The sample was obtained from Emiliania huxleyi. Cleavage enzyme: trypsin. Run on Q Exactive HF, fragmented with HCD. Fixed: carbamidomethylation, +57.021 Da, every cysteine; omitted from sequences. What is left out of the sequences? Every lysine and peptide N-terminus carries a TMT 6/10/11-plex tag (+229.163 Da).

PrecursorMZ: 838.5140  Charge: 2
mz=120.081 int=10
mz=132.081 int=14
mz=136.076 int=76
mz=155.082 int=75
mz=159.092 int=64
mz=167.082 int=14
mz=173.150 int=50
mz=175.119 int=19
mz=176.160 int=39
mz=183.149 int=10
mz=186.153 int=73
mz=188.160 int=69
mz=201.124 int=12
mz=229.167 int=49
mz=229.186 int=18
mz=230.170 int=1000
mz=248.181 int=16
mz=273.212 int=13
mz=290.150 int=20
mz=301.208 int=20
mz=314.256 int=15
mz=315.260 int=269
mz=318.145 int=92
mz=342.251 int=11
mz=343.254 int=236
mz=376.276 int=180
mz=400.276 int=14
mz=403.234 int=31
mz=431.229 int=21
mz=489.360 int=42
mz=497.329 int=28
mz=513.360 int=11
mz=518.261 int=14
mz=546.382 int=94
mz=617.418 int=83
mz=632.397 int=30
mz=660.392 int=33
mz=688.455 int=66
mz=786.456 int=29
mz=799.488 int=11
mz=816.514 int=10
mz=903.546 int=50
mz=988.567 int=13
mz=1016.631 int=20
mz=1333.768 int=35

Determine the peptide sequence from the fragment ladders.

With m/z 838.5140 and charge 2+, the precursor has a neutral mass of 1675.013 Da.

The y ions, taken from the C-terminus, build up from water plus a proton (19.018):
y1 376.276: +357.258 = K(+229.16)
y2 489.360: +113.084 = L/I
y3 546.382: +57.022 = G
y4 617.418: +71.036 = A
y5 688.455: +71.037 = A
y6 816.514: +128.059 = Q
y7 903.546: +87.032 = S
y8 1016.631: +113.085 = L/I
y? 1333.768: +317.137 = maybe M + W; order not shown
Difference between MH+ and the last y ion: 342.25 = L/I with the terminal +229.16

From a start of one proton (1.007), the b ions read from the N-terminal end:
b1 343.254: +342.247 = L/I with the terminal +229.16
b3 497.329: +154.075 = maybe G + P; order not shown
b4 660.392: +163.063 = Y
b? 988.567: +328.175 = a gap (residues unknown)

Reading, N- to C-terminus: L(154.075 Da)YLSQAAGLK (unresolved stretches are given as masses). L stands for leucine or isoleucine, which have the same mass.

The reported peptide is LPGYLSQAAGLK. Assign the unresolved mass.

PG accounts for the 154.075 gap (calc. 154.074).
Peptide mass: 1675.007 Da (calculated).

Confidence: firm, 99%
Labelled peaks:
| m/z | ion |
|---|---|
| 376.276 | y1 |
| 489.360 | y2 |
| 546.382 | y3 |
| 617.418 | y4 |
| 688.455 | y5 |
| 816.514 | y6 |
| 903.546 | y7 |
| 1016.631 | y8 |
| 1333.768 | y11 |
| 343.254 | b1 |
| 497.329 | b3 |
| 660.392 | b4 |
| 988.567 | b7 |
| 799.488 | y6-NH3 |
| 315.260 | a1 |
| 632.397 | a4 |
| 155.082 | int(PG) |
| 201.124 | int(LS) |
| 318.145 | int(PGY) |
| 431.229 | int(PGYL) |
| 518.261 | int(PGYLS) |
| 136.076 | imm Y |
| 230.170 | cleaved tag |